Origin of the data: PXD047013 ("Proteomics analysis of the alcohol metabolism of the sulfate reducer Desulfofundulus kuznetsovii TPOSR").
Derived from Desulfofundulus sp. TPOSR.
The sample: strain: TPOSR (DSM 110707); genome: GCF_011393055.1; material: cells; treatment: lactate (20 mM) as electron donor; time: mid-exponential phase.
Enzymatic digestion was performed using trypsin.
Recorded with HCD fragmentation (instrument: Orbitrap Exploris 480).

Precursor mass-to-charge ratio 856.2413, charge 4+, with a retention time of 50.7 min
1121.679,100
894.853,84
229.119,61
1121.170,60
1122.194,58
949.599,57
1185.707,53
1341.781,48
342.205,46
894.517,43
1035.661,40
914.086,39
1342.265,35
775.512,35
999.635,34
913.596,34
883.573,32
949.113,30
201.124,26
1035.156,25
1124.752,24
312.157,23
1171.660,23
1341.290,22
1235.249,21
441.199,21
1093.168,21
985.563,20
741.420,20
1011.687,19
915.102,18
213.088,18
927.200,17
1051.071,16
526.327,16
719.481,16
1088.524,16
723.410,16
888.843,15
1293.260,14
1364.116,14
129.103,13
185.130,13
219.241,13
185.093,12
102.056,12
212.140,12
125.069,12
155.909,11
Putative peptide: EVILATNPDVEGDATALYLAQLIKPLGLKVTR (0.90)
Modifications: none | Molecular formula: C155H261N39O47 | Precursor error: +3.8 ppm | Matched intensity: 69% | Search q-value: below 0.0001 | Protein: Recombination protein RecR (recR, A0A1M6HTX5) | Position in protein: 139-170 | Observed mass: 3420.936 Da
Marked peaks:
y(21) 2+ iso1	1121.68
y(25) 3+ iso1	894.85
b(2)	229.12
y(21) 2+	1121.17
y(22) 2+	1185.71
y(25) 2+ iso1	1341.78
b(3)	342.21
y(25) 3+	894.52
y(19) 2+ iso1	1035.66
y(14) 2+	775.51
y(18) 2+	999.64
y(16) 2+	913.60
y(8)	883.57
y(17) 2+	949.11
a(2)	201.12
y(19) 2+	1035.16
y(10)	1124.75
internal PDV	312.16
y(25) 2+	1341.29
y(23) 2+	1235.25
internal PDVE	441.20
b(7)	741.42
y(9)	1011.69
internal PD	213.09
b(5)	526.33
b(7)-H2O	723.41
internal LA	185.13
internal PD-CO	185.09
a(1)	102.06